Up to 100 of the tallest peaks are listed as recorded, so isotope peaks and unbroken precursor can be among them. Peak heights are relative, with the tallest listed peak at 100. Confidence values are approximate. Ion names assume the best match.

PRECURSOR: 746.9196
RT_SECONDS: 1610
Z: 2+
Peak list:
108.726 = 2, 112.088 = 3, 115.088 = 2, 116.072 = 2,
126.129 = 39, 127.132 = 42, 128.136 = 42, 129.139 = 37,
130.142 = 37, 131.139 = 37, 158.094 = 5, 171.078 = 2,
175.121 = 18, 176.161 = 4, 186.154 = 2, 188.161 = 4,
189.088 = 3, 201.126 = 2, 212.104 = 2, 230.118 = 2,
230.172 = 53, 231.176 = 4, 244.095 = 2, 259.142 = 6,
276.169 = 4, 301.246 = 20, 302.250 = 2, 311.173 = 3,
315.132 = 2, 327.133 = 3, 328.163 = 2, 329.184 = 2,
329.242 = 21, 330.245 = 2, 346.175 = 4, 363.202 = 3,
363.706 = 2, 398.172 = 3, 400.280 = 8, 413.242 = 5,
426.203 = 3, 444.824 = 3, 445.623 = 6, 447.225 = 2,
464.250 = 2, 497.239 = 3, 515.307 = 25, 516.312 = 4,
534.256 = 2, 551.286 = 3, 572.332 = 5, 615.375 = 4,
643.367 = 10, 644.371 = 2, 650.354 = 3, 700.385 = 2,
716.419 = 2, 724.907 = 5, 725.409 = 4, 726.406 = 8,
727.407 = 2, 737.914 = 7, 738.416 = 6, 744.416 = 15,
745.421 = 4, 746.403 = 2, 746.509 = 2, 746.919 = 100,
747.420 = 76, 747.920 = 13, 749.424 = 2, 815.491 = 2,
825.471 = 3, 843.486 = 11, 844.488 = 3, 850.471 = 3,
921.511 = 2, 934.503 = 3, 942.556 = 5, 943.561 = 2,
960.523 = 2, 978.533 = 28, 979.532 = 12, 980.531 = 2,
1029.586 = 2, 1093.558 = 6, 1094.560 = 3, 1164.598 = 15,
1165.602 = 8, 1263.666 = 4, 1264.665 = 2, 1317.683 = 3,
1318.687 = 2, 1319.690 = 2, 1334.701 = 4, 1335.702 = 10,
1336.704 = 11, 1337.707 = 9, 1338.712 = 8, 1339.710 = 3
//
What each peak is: 175.121: y1, 276.169: y2, 363.202: y3, 464.250: y4, 551.286: y5, 650.354: y6, 749.424: y7, 850.471: y8, 921.511: y9, 978.533: y10, 1093.558: y11, 1164.598: y12, 329.242: b1, 400.280: b2, 515.307: b3, 572.332: b4, 643.367: b5, 744.416: b6, 843.486: b7, 942.556: b8, 1029.586: b9, 158.094: y1-17, 259.142: y2-17, 346.175: y3-17, 447.225: y4-17, 534.256: y5-17, 960.523: y10-18, 726.406: b6-18, 825.471: b7-18, 301.246: a1, 615.375: a5, 716.419: a6, 815.491: a7, 737.914: prec-18^2, 746.919: prec^2, 171.078: ST-18 internal, 189.088: ST internal, 201.126: TV internal, 212.104: GAT-18 internal, 230.118: GAT internal, 244.095: ADG internal, 315.132: ADGA internal, 329.184: GATV internal, 112.088: imm R-17, 230.172: cleaved tag, 126.129: reporter, 127.132: reporter, 128.136: reporter, 129.139: reporter, 130.142: reporter, 131.139: reporter, 231.176: cleaved tag+i, 302.250: a1+i, 330.245: b1+i, 516.312: b3+i, 644.371: b5+i, 727.407: b6-18+i, 738.416: prec-18^2+i, 745.421: b6+i, 747.420: prec^2+i, 747.920: prec^2+2i, 844.488: b7+i, 943.561: b8+i, 979.532: y10+i, 980.531: y10+2i, 1094.560: y11+i, 1165.602: y12+i
What it could be:
1. [TMT6plex]-VADGATVVSTSTR: high, 99%
Elemental formula: C59[13C]4H110N17[15N]O23 | Precursor error: +10.1 ppm | Intensity explained: 87% | Neutral mass: 1491.825 Da | Order not fixed by the main ion series: none

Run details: enzyme=trypsin. Fragmentation technique: HCD.